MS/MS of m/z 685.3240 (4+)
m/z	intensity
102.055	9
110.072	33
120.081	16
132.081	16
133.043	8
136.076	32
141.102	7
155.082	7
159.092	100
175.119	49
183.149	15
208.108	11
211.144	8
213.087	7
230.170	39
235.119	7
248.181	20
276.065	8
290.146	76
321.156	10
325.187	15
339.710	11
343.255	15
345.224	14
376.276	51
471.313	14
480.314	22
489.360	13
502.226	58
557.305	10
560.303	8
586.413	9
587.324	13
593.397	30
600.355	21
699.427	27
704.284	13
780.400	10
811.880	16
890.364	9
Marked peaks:
| m/z | ion |
|---|---|
| 175.119 | y1 +R |
| 290.146 | y2 +D |
| 502.226 | y4 +PD |
| 704.284 | y6 +SD |
| 890.364 | y7 +W |
| 343.255 | b1 +(tmt)-L |
| 471.313 | b2 +Q |
| 600.355 | b3 +E |
| 699.427 | b4 +V |
| 560.303 | b8++ |
| 811.880 | b12++ |
| 155.082 | internal-GP |
| 213.087 | internal-DP |
| 235.119 | internal-PH |
| 276.065 | internal-C(cam)D |
| 102.055 | imm(E) |
| 110.072 | imm(H) |
| 133.043 | imm(C(cam)) |
| 159.092 | imm(W) |
| 230.170 | cleaved tag |
Match: (tmt)-LQEVPHEGPMC(cam)DLLWSDPDDR
Confidence: 0.99
Modifications: a TMT 6/10/11-plex tag on the N-terminus and carbamidomethylation on C11
Elemental formula: C115[13C]4H181N30[15N]O39S2
Mass error: -0.4 ppm
Share of listed intensity explained: 61%
Cleavages seen: 11 of 20
Observed mass: 2737.267 Da
Order not fixed by the main ion series: P5-G8, P9-D12, S16-D17, P18-D19

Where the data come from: This one is from Homo sapiens. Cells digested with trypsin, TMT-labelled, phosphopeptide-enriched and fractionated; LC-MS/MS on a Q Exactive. The sample: strain: MCF-7; material: cells; mixed conditions: estrogen; estrogen plus rapamycin. Acquisition instrument: Q Exactive.